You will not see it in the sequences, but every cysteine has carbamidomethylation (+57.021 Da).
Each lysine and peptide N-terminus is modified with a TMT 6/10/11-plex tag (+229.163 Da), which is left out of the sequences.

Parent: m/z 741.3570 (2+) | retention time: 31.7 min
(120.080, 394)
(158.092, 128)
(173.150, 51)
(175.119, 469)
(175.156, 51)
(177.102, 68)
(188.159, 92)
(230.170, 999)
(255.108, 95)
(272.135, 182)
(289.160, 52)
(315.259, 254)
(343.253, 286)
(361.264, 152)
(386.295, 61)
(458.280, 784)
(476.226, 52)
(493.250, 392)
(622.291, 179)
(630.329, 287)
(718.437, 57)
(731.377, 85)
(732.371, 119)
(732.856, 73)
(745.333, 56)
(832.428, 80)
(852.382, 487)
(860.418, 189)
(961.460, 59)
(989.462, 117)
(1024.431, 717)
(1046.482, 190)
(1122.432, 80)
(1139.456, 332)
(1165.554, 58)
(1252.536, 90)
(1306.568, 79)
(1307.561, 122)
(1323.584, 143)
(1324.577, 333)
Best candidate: LN(deam)GDTEEGFNR
Chance of being right: 0.99
Chemical formula: C59[13C]4H97N16[15N]O24 | Calculated monoisotopic mass: 1480.6997 Da | Precursor mass error: -0.2 ppm | Matched intensity: 80% | Cleavages seen: 9 of 10 | From protein: ATP-dependent RNA helicase DDX50 (DDX50, Q9BQ39) | Position in protein: 70-80 | Taxon: Homo sapiens | Neutral mass: 1480.699 Da | Residues the ladder does not order: G3-D4
Peak labels: 175.119 y1 | 289.160 y2 | 493.250 y4 | 622.291 y5 | 852.382 y7 | 1024.431 y9 | 1139.456 y10 | 343.253 b1 | 458.280 b2 | 630.329 b4 | 731.377 b5 | 860.418 b6 | 989.462 b7 | 1046.482 b8 | 158.092 y1-NH3 | 272.135 y2-NH3 | 476.226 y4-NH3 | 1122.432 y10-NH3 | 315.259 a1 | 832.428 a6 | 961.460 a7 | 120.080 imm F | 230.170 whole tag

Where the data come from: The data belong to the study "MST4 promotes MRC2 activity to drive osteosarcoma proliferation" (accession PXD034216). The material is from Homo sapiens. Sample conditions: strain: SaOS-2; material: osteosarcoma cells; tmt mix: MST4 overexpression and empty vector control, three replicates each. Cleavage enzyme: trypsin. Spectra were acquired by HCD fragmentation; the instrument was Orbitrap Fusion.